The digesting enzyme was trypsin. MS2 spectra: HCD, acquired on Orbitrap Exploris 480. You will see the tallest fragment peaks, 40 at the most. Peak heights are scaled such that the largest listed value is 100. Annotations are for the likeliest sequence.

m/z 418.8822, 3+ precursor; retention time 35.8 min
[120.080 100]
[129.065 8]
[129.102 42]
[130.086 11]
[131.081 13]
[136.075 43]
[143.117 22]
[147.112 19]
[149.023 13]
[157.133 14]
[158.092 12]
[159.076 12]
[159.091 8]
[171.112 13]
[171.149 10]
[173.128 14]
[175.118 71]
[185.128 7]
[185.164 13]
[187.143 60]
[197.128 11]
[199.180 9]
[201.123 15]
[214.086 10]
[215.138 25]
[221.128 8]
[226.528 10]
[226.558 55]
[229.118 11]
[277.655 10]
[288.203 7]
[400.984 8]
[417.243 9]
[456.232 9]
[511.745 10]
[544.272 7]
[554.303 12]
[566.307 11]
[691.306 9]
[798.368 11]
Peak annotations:
ion	m/z
y1-NH3	158.09
y1	175.12
a2	187.14
b2-H2O	197.13
b2	215.14
y4++	277.66
y3	417.24
y7++	456.23
y8-H2O++	511.75
y4	554.30
y6	798.37
ID: TLELDEHLQ(deam)R
Probability: 98%
Mods: deamidation on Q9 | Cleavages seen: 6 of 9 | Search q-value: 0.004 | Residues whose order the peaks leave open: T1-L2, D5-E6, L8-Q9